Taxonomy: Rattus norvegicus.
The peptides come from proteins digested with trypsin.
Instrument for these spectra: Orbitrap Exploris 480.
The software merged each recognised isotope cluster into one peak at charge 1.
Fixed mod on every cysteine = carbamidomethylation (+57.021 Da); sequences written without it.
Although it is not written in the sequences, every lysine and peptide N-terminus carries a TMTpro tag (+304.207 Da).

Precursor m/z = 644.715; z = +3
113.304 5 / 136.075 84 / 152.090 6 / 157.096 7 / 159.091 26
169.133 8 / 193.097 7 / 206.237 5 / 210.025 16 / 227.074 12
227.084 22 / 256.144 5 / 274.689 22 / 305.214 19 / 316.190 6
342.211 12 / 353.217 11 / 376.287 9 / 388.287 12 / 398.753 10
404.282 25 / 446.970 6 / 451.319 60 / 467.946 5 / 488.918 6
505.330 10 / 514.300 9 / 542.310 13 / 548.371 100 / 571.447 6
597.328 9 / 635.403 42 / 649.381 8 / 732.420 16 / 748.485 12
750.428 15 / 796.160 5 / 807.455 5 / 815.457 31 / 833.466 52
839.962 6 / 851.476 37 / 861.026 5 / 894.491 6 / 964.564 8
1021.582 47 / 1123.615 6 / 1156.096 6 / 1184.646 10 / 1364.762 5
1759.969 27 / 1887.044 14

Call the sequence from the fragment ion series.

The neutral mass of the precursor (m/z 644.715, 3+) is 1931.123 Da.

The y ions, taken from the C-terminus, build up from water plus a proton (19.018):
y1 451.319: +432.301 = K(+304.21)
y2 548.371: +97.052 = P
y3 635.403: +87.032 = S
y4 748.485: +113.082 = L/I
Last y ion to MH+: 1183.65 = a gap of unknown composition

b ladder, read from the N-terminal end, beginning with a proton (1.007):
b1 404.282: +403.275 = V with the terminal +304.21
b2 505.330: +101.048 = T
b4 649.381: +144.051 = a gap that could be G + S
b5 750.428: +101.047 = T
b6 851.476: +101.048 = T
b7 964.564: +113.088 = L/I
b8 1021.582: +57.018 = G
b9 1184.646: +163.064 = Y

Putting the steps together: VT[gap 144.051]TTLGYLSPK. This is not a full sequence. L is written for L/I.

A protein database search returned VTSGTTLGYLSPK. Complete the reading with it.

144.051 = SG (calculated 144.053)
The peptide's calculated mass is 1931.122 Da.

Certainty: 0.99
Ions assigned: 136.075 imm(Y) | 274.689 y2++ | 305.214 whole tag | 376.287 a1+ | 404.282 b1+ | 451.319 y1+ | 505.330 b2+ | 548.371 y2+ | 635.403 y3+ | 649.381 b4+ | 732.420 b5-H2O+ | 748.485 y4+ | 750.428 b5+ | 833.466 b6-H2O+ | 851.476 b6+ | 964.564 b7+ | 1021.582 b8+ | 1184.646 b9+